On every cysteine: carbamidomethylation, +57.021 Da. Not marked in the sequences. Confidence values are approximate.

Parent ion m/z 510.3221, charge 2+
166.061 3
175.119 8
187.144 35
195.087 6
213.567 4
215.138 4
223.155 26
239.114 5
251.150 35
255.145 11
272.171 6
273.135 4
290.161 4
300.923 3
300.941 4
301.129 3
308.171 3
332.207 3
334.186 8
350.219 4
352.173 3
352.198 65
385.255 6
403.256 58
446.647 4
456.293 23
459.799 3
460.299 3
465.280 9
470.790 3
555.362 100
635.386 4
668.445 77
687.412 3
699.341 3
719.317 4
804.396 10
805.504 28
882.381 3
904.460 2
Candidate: TLHIVALPR
Estimated confidence: 99%
Modifications: none
Molecular formula: C47H82N14O11
Monoisotopic mass: 1018.6287 Da
Error: +0.9 ppm
Matched intensity: 87%
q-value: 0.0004
Observed mass: 1018.630 Da
Stretches of unproven order: none
Fragment annotation:
y(1)	175.119
y(2)	272.171
y(3)	385.255
y(4)	456.293
y(5)	555.362
y(6)	668.445
y(7)	805.504
y(7)^2+	403.256
y(8)^2+	459.799
b(2)	215.138
b(3)	352.198
b(4)	465.280
b(6)	635.386
y(2)-NH3	255.145
b(3)-H2O	334.186
a(2)	187.144
int(LH-CO)	223.155
int(LH)	251.150
int(HIV)	350.219
y(8)^2+ isotope	460.299

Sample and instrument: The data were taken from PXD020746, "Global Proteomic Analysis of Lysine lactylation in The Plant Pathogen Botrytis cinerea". Proteome-wide survey of lysine lactylation in the necrotrophic plant pathogen Botrytis cinerea. Mycelial proteins from a pooled set of cultures were digested, lactylated peptides were enriched with a pan anti-lactyllysine antibody and identified by LC-MS/MS; there is no comparison between conditions. Mycelia grown in YEPD, lysed in urea buffer, TCA/acetone precipitated, trypsin digested, high-pH reverse-phase fractionated, anti-lactyllysine immunoaffinity enriched; nanoLC C18 reversed-phase, Q Exactive Orbitrap data-dependent MS/MS. Proteins were cut into peptides with trypsin. The instrument was Q Exactive HF, and the fragmentation method was HCD.